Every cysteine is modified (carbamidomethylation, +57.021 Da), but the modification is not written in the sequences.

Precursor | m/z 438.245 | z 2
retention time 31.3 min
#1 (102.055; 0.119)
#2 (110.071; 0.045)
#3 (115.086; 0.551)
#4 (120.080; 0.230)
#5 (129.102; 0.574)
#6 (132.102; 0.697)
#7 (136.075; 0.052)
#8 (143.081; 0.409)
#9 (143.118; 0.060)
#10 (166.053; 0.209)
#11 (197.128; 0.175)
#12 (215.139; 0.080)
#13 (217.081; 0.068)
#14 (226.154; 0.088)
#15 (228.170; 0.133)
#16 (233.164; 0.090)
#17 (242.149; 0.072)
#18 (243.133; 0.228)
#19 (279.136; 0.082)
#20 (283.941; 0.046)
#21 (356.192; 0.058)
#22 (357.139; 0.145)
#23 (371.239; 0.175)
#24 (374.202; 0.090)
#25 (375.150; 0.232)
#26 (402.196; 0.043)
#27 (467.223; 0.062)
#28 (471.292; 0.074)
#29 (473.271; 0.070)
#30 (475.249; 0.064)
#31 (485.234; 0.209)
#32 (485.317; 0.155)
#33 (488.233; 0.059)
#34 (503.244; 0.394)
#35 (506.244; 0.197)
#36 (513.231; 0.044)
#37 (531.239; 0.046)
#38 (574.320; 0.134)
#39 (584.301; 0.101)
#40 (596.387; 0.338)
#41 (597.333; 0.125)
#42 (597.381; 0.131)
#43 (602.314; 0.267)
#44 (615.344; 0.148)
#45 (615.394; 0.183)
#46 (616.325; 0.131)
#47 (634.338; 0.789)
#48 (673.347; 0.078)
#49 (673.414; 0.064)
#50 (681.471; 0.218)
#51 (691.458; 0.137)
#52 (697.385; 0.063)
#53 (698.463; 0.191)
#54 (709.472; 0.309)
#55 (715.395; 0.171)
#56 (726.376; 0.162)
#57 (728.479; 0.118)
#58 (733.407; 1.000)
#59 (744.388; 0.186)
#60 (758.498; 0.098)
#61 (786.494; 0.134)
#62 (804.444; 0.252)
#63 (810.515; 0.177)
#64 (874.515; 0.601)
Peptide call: AAVKTGSEL (0.99)
Modified residues: none
Chemical formula: C37H66N10O14
Intensity explained: 47%
Backbone bonds with an ion: 7 of 8
Source protein: Methylcytosine dioxygenase TET3 (TET3, O43151)
Neutral mass: 874.475 Da
Residues the ladder does not order: G6-S7
Matched peaks:
- 733.407: y7
- 634.338: y6
- 132.102: y1
- 115.086: a2
- 143.081: b2
- 804.444: y8
- 375.150: int(TGSE)
- 243.133: y2-H2O
- 506.244: y5
- 744.388: b8
- 715.395: y7-H2O
- 726.376: b8-H2O
- 615.344: b7
- 228.170: int(VK)
- 616.325: y6-H2O
- 597.333: b7-H2O
- 102.055: imm E
- 374.202: int(KTGS)
- 471.292: b5
- 242.149: b3
- 217.081: int(SE)
- 488.233: y5-H2O

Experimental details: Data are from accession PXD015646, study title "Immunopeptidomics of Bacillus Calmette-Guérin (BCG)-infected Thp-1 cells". Recorded for this sample: organism: Homo sapiens infected with Mycobacterium bovis BCG; strain: THP-1; material: macrophage-like cells (PMA-differentiated); treatment: infection with BCG-GFP; extract: HLA class I-bound peptides (W6/32 immunoprecipitation); fraction: pooled even HPLC fractions. Protease digestion: not performed. The instrument used was Orbitrap Fusion Lumos.